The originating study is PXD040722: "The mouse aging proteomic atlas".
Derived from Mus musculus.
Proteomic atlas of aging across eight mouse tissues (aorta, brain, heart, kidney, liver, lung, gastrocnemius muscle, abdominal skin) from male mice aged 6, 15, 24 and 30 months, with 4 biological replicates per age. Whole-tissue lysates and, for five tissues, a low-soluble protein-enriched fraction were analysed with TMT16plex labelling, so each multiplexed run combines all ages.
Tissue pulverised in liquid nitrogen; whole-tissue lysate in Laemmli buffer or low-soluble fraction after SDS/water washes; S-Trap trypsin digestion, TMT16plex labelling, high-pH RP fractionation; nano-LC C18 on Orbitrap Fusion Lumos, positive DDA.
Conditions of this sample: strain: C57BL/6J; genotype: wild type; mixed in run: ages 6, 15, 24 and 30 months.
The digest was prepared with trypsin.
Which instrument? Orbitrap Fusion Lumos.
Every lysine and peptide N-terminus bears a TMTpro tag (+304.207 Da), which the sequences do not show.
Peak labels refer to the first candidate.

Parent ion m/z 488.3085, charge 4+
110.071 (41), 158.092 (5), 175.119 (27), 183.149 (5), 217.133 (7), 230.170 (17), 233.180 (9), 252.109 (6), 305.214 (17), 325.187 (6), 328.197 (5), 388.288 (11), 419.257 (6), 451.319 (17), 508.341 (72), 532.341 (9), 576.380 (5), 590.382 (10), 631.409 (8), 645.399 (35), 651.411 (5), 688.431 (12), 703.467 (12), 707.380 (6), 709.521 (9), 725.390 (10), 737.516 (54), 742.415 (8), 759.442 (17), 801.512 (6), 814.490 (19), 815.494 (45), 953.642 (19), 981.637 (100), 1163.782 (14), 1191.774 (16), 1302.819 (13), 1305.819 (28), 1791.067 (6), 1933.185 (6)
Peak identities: 451.319 [y1 +K], 508.341 [y2 +G], 645.399 [y3 +H], 759.442 [y4 +N], 737.516 [b1 +K], 981.637 [b3 +PF], 1191.774 [b5 +PI], 1305.819 [b6 +N], 742.415 [y4-NH3], 709.521 [a1], 953.642 [a3], 1163.782 [a5], 252.109 [internal NH], 325.187 [internal PIN], 110.071 [imm H], 305.214 [intact tag]
Best candidate: KPFPINHGK
Estimated confidence: 0.99
Chemical formula: C73[13C]21H151N17[15N]6O20
Error: +0.8 ppm
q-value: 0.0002
Precursor neutral mass: 1949.205 Da
Residues the ladder does not order: P2-F3, P4-I5